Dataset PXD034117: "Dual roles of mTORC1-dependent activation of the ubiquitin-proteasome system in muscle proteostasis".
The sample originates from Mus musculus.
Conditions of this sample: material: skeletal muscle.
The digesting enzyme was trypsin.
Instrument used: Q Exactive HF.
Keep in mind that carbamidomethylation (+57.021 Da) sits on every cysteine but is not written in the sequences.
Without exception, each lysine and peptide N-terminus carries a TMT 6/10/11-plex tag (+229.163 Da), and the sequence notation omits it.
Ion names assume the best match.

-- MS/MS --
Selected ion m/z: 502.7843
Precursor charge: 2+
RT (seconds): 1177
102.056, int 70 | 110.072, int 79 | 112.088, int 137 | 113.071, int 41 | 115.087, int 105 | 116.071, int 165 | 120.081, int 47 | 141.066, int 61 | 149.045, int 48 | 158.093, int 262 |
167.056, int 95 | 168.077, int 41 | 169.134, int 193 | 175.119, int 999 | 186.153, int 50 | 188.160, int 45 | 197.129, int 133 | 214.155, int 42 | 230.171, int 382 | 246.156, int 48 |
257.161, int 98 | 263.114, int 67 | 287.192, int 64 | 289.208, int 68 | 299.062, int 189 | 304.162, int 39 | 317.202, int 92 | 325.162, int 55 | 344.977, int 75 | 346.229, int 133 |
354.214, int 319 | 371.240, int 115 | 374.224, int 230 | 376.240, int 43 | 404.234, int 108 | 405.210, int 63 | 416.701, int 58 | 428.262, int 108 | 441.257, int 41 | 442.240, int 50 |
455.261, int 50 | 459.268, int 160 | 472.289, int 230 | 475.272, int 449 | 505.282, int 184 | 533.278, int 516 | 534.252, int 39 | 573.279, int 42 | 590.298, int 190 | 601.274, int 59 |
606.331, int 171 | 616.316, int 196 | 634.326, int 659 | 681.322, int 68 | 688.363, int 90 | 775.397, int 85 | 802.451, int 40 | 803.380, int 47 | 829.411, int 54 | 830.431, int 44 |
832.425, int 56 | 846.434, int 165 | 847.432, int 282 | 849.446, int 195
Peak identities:
y(1)	175.119
y(3)	371.240
y(4)	472.289
y(6)	688.363
b(1)	317.202
b(2)	404.234
b(3)	533.278
b(4)	634.326
y(1)-NH3	158.093
y(2)-NH3	257.161
y(3)-NH3	354.214
y(4)-NH3	455.261
b(4)-H2O	616.316
a(1)	289.208
a(2)	376.240
a(3)	505.282
a(4)	606.331
internal-PV-CO	169.134
internal-PV	197.129
imm. E	102.056
imm. R-NH3	112.088
tag ion	230.171
Candidate peptides: {"SSETPVR": 0.99}
PTMs: only the fixed ones; Molecular formula: C39[13C]4H74N11[15N]O15; Explained intensity: 56%; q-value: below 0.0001; Source protein: Coagulation factor XIII A chain (F13a1, Q8BH61); Position in protein: 305-311; Species: Mus musculus